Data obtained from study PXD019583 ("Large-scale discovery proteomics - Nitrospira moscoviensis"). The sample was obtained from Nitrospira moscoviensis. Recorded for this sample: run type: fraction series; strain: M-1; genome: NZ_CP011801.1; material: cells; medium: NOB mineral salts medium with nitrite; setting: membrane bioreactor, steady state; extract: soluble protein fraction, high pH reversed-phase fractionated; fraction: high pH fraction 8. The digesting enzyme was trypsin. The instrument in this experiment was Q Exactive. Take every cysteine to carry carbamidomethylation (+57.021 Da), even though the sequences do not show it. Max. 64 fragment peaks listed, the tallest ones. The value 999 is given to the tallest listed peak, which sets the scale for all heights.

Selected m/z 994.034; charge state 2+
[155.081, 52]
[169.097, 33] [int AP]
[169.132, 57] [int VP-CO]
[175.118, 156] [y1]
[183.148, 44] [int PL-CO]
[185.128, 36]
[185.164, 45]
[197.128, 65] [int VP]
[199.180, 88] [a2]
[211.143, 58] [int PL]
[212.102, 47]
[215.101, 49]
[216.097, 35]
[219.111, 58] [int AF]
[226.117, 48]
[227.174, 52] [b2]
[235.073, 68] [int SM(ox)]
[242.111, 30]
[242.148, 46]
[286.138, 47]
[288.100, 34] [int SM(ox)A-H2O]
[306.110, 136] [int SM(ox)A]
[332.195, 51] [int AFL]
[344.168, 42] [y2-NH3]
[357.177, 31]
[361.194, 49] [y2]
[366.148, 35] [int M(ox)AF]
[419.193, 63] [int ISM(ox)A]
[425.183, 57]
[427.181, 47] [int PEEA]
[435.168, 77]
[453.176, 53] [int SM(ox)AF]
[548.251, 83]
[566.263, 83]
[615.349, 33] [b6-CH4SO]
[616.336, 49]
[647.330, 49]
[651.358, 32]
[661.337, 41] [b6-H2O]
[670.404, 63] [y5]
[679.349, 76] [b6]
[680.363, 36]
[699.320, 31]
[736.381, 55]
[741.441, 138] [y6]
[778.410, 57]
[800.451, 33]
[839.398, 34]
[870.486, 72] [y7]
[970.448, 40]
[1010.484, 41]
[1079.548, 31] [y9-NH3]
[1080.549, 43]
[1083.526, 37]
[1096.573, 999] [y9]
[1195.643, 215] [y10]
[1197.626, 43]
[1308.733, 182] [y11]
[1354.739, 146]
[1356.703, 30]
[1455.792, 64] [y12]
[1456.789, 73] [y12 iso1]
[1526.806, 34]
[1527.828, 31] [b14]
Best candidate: LISM(ox)AFLVPEEAPLVWR
Certainty: 99%
Molecular formula: C94H147N21O24S | Theoretical neutral mass: 1986.0649 Da | Cleavages seen: 11 of 16 | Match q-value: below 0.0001 | Protein: Iron-sulfur cluster carrier protein (mrp, A0A0K2GD16)